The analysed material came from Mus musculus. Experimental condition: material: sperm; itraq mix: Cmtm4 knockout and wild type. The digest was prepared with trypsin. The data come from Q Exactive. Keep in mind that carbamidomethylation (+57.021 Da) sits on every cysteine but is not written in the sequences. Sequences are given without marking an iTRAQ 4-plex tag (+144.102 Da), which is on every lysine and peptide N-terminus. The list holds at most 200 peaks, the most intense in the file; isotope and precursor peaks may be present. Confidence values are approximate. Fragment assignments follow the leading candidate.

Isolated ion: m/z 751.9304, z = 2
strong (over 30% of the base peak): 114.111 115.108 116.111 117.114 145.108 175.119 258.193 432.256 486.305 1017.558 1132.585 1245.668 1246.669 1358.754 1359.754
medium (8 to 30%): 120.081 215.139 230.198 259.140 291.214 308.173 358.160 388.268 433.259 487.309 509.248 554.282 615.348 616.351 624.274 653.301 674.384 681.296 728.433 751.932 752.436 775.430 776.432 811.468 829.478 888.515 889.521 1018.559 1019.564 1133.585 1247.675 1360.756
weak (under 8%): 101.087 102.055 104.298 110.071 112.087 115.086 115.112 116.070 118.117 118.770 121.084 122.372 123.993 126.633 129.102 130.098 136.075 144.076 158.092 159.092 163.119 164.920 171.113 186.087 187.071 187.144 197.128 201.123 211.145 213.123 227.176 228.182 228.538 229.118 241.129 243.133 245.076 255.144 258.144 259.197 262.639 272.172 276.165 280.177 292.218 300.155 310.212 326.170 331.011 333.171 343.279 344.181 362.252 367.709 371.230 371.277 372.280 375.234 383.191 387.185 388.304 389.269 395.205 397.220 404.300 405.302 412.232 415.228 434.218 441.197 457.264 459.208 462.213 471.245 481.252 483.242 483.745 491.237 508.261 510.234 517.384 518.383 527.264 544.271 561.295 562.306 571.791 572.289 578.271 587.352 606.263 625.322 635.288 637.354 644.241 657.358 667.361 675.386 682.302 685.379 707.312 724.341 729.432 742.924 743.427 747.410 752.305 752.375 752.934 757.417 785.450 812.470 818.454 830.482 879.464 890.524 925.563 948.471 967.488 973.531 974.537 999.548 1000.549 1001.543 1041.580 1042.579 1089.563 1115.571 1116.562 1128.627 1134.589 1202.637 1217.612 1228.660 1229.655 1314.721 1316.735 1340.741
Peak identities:
102.055 E immonium
112.087 R-NH3 immonium
114.111 reporter
115.108 reporter
115.112 reporter
116.111 reporter
117.114 reporter
118.117 reporter iso1
145.108 tag ion
158.092 y1-NH3
175.119 y1
187.071 internal EG
187.144 internal LT-CO
197.128 internal LT-H2O
201.123 internal VT
215.139 internal LT
229.118 internal LD
230.198 a1
243.133 internal EL
245.076 internal DE
258.144 internal GVT
258.193 b1
259.140 y2-NH3
259.197 b1 iso1
276.165 y2
300.155 internal LEG
326.170 internal ELT-H2O
343.279 a2
344.181 internal ELT
358.160 internal LDE
371.277 b2
372.280 b2 iso1
375.234 y3
387.185 internal EGVT
415.228 y4-NH3
432.256 y4
433.259 y4 iso1
457.264 internal ELTL
459.208 internal DELT
471.245 internal LDEL
486.305 b3
487.309 b3 iso1
544.271 y5-NH3
561.295 y5
587.352 a4
615.348 b4
616.351 b4 iso1
657.358 y6-NH3
674.384 y6
675.386 y6 iso1
728.433 b5
729.432 b5 iso1
742.924 prec-H2O²⁺
743.427 prec-H2O²⁺ iso1
751.932 prec²⁺
752.436 prec²⁺ iso1
752.934 prec²⁺ iso2
757.417 y7-H2O
775.430 y7
776.432 y7 iso1
811.468 b6-H2O
812.470 b6-H2O iso1
829.478 b6
830.482 b6 iso1
888.515 y8
889.521 y8 iso1
890.524 y8 iso2
999.548 y9-H2O
1000.549 y9-H2O iso1
1017.558 y9
1018.559 y9 iso1
1019.564 y9 iso2
1128.627 b9
1132.585 y10
1133.585 y10 iso1
1134.589 y10 iso2
1245.668 y11
1246.669 y11 iso1
1247.675 y11 iso2
Top hit: LLDELTLEGVTR
Probability: 0.99
Chemical formula: C63[13C]3H115N16[15N]O22
Mass error: -0.7 ppm
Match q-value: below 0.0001
Measured neutral mass: 1501.846 Da
Stretches of unproven order: none